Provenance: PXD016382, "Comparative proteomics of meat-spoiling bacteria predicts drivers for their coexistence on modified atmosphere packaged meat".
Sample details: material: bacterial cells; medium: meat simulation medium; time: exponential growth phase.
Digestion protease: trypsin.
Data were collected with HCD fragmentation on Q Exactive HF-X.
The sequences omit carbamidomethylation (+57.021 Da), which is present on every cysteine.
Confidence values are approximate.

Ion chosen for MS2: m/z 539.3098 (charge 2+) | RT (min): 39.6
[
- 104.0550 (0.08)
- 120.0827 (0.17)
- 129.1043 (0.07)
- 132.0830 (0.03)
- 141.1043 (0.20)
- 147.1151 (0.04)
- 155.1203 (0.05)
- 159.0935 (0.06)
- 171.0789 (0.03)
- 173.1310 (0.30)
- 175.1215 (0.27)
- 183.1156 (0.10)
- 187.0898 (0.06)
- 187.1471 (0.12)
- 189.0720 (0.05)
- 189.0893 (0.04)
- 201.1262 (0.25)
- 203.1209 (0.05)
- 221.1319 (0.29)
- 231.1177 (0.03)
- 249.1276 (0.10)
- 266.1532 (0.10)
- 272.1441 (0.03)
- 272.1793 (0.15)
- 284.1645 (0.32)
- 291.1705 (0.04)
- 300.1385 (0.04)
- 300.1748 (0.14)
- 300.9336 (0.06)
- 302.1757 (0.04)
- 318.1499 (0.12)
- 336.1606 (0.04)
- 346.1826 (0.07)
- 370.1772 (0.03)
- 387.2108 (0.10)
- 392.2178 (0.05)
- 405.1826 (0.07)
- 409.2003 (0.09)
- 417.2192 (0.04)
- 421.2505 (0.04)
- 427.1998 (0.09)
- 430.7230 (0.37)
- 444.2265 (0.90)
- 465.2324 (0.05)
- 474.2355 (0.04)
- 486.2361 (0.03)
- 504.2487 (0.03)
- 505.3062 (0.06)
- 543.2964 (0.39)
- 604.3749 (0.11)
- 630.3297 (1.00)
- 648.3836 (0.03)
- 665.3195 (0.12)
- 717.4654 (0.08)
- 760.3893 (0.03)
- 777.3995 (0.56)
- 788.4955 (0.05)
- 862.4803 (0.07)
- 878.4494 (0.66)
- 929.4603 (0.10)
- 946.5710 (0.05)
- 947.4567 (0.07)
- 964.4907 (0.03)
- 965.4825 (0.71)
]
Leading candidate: MGTAIVITSGK
Posterior probability: 0.90
Not ruled out: none
Formula: C46H84N12O15S
Precursor error: +14.0 ppm
Intensity explained: 7%
Residues whose order the peaks leave open: S9-G10
Matched peaks:
| m/z | ion |
|---|---|
| 147.12 | y1 |
| 291.17 | y3 |
| 392.22 | y4 |
| 505.31 | y5 |
| 604.37 | y6 |
| 717.47 | y7 |
| 788.50 | y8 |
| 946.57 | y10 |
| 189.07 | b2 |
| 129.10 | y1-H2O |
| 104.06 | M immonium |